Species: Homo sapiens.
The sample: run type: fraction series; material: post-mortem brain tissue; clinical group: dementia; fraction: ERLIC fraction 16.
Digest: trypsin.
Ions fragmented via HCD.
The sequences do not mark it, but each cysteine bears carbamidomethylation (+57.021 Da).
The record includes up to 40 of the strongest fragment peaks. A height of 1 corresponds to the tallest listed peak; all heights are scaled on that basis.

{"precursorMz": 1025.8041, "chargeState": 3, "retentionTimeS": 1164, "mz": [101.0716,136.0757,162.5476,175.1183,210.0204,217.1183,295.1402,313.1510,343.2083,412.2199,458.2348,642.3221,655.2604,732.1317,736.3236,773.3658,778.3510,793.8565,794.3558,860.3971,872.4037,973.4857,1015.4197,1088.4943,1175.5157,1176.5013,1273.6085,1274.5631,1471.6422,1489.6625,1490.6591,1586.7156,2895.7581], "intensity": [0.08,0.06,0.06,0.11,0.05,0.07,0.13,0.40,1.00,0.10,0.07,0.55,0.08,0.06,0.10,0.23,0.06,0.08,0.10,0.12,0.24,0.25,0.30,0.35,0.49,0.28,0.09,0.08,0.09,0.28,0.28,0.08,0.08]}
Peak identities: y1+ (175.1183), y3+ (343.2083), y4+ (458.2348), y6+ (642.3221), y8+ (872.4037), y10+ (1088.4943), y11+ (1175.5157), y12+ (1274.5631), b7+ (773.3658), b8+ (860.3971), b9+ (973.4857), b12+ (1273.6085), b14+ (1489.6625), b15+ (1586.7156), b15++ (793.8565), y6-NH3++ (313.1510), b14-H2O+ (1471.6422), b14-H2O++ (736.3236), Imm-Q (101.0716), b15++ isotope (794.3558), b14+ isotope (1490.6591)
Match: RAVSETESLDQGSEPSQVSSETEPSDPAR (99%)
Calculated mass: 3074.3912 Da | Precursor error: -0.2 ppm | Share of listed intensity explained: 79%